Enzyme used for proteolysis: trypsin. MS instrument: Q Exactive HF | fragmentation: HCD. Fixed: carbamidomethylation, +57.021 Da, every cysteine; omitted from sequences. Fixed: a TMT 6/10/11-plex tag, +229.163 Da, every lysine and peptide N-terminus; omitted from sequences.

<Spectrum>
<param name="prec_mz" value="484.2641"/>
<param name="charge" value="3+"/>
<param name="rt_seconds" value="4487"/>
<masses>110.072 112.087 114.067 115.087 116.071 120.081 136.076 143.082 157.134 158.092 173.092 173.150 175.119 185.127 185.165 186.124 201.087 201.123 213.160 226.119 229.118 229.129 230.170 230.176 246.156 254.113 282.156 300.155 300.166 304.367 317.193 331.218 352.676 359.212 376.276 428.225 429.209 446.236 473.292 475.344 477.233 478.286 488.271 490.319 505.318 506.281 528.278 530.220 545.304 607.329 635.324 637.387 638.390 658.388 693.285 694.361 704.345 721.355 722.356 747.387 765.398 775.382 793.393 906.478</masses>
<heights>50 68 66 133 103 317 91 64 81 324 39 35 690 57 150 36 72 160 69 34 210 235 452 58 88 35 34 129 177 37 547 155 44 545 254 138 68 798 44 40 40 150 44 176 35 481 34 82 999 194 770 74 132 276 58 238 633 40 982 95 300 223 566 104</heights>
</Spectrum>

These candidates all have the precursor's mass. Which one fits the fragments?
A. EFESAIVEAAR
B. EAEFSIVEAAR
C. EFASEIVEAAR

EFESAIVEAAR, listed as A. Matching the b and y ions to the spectrum gives 12 for A, 9 for B and 10 for C.

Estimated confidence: 0.99
What each peak is:
175.119 y1
246.156 y2
317.193 y3
446.236 y4
545.304 y5
658.388 y6
359.212 b1
506.281 b2
635.324 b3
722.356 b4
793.393 b5
906.478 b6
158.092 y1-NH3
229.129 y2-NH3
300.166 y3-NH3
428.225 y4-H2O
429.209 y4-NH3
528.278 y5-NH3
488.271 b2-H2O
704.345 b4-H2O
775.382 b5-H2O
331.218 a1
478.286 a2
607.329 a3
694.361 a4
765.398 a5
115.087 int. AA-CO
143.082 int. AA
157.134 int. AI-CO
173.092 int. EA-CO
185.127 int. AI
185.165 int. IV-CO
201.087 int. EA
201.123 int. VE-CO
213.160 int. IV
229.118 int. VE
300.155 int. VEA
112.087 Imm-R-NH3
120.081 Imm-F
230.170 tag ion